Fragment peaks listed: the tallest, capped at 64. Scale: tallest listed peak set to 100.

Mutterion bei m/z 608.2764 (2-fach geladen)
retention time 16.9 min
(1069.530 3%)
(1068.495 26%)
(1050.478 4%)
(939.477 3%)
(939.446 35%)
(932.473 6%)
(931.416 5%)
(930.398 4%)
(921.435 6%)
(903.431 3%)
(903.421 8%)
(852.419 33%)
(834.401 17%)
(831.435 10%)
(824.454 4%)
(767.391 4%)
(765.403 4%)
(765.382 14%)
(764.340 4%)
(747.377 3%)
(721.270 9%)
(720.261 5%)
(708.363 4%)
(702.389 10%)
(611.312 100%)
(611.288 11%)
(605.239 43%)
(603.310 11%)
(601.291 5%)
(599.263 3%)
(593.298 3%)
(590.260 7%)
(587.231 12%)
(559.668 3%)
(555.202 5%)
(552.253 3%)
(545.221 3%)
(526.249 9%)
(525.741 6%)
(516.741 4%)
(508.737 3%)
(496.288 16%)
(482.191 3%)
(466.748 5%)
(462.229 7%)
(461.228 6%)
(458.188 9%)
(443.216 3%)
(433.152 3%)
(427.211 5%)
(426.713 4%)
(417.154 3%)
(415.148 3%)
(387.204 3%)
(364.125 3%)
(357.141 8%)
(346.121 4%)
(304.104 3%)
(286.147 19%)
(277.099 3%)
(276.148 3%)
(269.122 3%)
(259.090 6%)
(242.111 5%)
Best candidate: ERPIDPGSSEE, 0.99
Modifications: none
Chemical formula: C49H78N14O22
Calculated monoisotopic mass: 1214.5415 Da
Explained intensity: 68%
Bond coverage: 8 of 10
Source protein: Peptidoglycan-associated lipoprotein (pal, A0A0H3CC28)
Location: 161-171
Species: Caulobacter vibrioides
Measured neutral mass: 1214.538 Da
Peptide ends: one end was not made by the enzyme
Stretches of unproven order: E1-R2, P3-I4
Peak labels: [(242.11, "internal-PGS"), (259.09, "y2-H2O"), (269.12, "b2-NH3"), (277.10, "y2"), (286.15, "b2"), (346.12, "y3-H2O"), (426.71, "b8^2"), (433.15, "y4-H2O"), (458.19, "internal-PGSSE"), (461.23, "b9-H2O^2"), (496.29, "b4"), (525.74, "b10-H2O^2"), (587.23, "y6-H2O"), (593.30, "b5-H2O"), (599.26, "parent-H2O^2"), (605.24, "y6"), (611.31, "b5"), (708.36, "b6"), (720.26, "y7"), (747.38, "b7-H2O"), (765.38, "b7"), (834.40, "b8-H2O"), (852.42, "b8"), (921.44, "b9-H2O"), (930.40, "y9"), (939.45, "b9"), (1050.48, "b10-H2O"), (1068.50, "b10")]

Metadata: Biological source: Caulobacter vibrioides NA1000. The sample: strain: NA1000; medium: PYE. Proteolysis: trypsin. Spectra from timsTOF Pro.